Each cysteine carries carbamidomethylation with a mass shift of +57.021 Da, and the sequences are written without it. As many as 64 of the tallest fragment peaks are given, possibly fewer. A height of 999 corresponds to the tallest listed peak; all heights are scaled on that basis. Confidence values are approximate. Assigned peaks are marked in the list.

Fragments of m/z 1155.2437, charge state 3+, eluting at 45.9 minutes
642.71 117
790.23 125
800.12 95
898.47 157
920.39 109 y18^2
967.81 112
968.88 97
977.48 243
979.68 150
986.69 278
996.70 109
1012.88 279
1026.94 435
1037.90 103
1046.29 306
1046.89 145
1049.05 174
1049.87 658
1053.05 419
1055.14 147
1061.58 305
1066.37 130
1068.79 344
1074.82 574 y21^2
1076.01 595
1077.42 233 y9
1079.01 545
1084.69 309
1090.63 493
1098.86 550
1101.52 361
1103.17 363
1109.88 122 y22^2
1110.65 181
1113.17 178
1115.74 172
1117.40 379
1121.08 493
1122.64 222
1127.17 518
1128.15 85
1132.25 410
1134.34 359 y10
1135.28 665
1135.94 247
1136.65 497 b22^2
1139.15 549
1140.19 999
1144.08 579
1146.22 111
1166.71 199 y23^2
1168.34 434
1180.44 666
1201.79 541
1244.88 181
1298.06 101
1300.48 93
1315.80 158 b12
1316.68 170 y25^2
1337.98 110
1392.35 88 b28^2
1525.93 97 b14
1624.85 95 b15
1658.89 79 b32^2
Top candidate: IEGDTSVENWLAPIVADGEAGFGGALNVYELQK via the M+1 peak [0.55]
Measured neutral mass: 3462.709 Da (M+1 peak)

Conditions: The sample comes from Mycobacterium tuberculosis variant bovis BCG. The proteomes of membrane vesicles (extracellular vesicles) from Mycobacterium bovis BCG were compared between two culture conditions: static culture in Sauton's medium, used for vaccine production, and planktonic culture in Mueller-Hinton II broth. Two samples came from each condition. The sample: strain: BCG; material: membrane vesicles; extract: SDS-PAGE in-gel tryptic digest. Digestion of the proteins employed trypsin. The experiment used LTQ Orbitrap Velos Pro as its mass spectrometer. Low-resolution MS/MS; allow 0.5 m/z on fragment masses.